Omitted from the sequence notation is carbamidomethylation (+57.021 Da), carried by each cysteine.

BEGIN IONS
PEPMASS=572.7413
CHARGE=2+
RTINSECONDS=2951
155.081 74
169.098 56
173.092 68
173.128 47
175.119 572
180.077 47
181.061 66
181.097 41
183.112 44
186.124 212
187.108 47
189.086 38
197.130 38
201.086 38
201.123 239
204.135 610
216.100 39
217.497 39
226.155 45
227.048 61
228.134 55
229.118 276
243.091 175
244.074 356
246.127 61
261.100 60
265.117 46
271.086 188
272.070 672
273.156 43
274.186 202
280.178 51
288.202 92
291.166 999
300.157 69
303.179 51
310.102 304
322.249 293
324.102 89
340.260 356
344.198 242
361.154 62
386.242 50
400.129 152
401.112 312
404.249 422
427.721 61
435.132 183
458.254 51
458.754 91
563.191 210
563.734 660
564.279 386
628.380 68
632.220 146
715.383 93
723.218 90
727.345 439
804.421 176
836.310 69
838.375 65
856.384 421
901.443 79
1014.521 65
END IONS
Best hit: QCEYCLSGK
Confidence: almost certain, 99%
Alternative assignments: none
Modifications: only the fixed ones
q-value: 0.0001
Ions assigned:
m/z 291.166: y3
m/z 272.070: b2-17
m/z 563.734: prec-18^2
m/z 204.135: y2
m/z 727.345: y6
m/z 404.249: y4
m/z 856.384: y7
m/z 564.279: y5
m/z 401.112: b3-17
m/z 201.123: int(LS)
m/z 186.124: y2-18
m/z 563.191: b4-18
m/z 271.086: b2-18
m/z 400.129: b3-18
m/z 723.218: b5-18
m/z 324.102: int(YC)
m/z 836.310: b6-18
m/z 838.375: y7-18
m/z 361.154: int(CLS)
m/z 261.100: a2
m/z 386.242: y4-18
m/z 173.128: int(LS-28)
m/z 187.108: y2-17
m/z 183.112: int(LS-18)
m/z 273.156: y3-18

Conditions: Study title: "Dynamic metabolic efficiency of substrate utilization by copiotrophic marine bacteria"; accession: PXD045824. Organisms in this study: Alteromonas macleodii and Ruegeria pomeroyi DSS-3. Experimental condition: strain: DSS-3; material: cells; medium: acetate. The proteins underwent trypsin digestion. Acquisition instrument: Orbitrap Fusion.